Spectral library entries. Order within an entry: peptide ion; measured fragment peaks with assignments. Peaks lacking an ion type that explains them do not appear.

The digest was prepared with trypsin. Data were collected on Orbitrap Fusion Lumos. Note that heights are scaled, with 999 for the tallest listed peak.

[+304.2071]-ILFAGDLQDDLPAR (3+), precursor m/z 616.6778
120.081 262 F immonium
175.118 106 y(1)
242.149 45 LQ internal
244.092 133 QD internal
305.213 46 whole tag
326.182 232 y(3)-NH3
343.208 489 y(3)
359.119 62 QDD internal
390.303 135 a(1)
391.160 63 FAGD internal
398.700 111 y(7)-H2O²⁺
418.298 559 b(1)
439.265 47 y(4)-NH3
456.292 688 y(4)
503.387 38 a(2)
531.382 999 b(2)
571.318 346 y(5)
650.455 93 a(3)
678.450 828 b(3)
686.345 583 y(6)
749.486 169 b(4)
796.392 79 y(7)-H2O
797.377 214 y(7)-NH3
806.508 88 b(5)
814.403 523 y(7)
921.535 810 b(6)
927.486 127 y(8)
1034.617 60 b(7)
1042.508 45 y(9)
1099.536 128 y(10)
1170.571 57 y(11)
Assignment confidence: near certain, 99%

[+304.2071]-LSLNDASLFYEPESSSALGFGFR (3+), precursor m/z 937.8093
120.080 145 F immonium
136.075 97 Y immonium
199.107 82 EP-CO internal
227.101 93 EP internal
283.143 129 FY-CO internal
293.112 54 YE internal
311.138 70 FY internal
379.206 120 y(3)
418.296 203 b(1)
505.328 160 b(2)
583.295 210 y(5)
618.411 225 b(3)
627.806 96 y(12)²⁺
696.378 102 y(6)
732.453 170 b(4)
767.414 84 y(7)
847.480 243 b(5)
854.446 110 y(8)
918.518 160 b(6)
941.477 124 y(9)
987.537 603 b(7)-H2O
1005.548 357 b(7)
1028.509 251 y(10)
1100.619 117 b(8)-H2O
1118.630 170 b(8)
1157.549 86 y(11)
1254.606 999 y(12)
1265.698 140 b(9)
1383.647 157 y(13)
1546.709 148 y(14)
1547.709 155 y(14) 13C
1693.788 60 y(15)
Assignment confidence: near certain, 99%

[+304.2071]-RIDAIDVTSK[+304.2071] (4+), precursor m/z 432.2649
226.163 17 y(1)²⁺
305.214 55 whole tag
345.217 127 b(3)²⁺
380.735 72 b(4)²⁺
437.278 68 b(5)²⁺
451.320 225 y(1)
494.791 999 b(6)²⁺
538.352 218 y(2)
544.324 70 b(7)²⁺
585.845 41 b(8)-H2O²⁺
639.400 22 y(3)
672.400 18 b(3)-NH3
743.433 21 b(4)-NH3
988.573 28 b(6)
Assignment confidence: near certain, 99%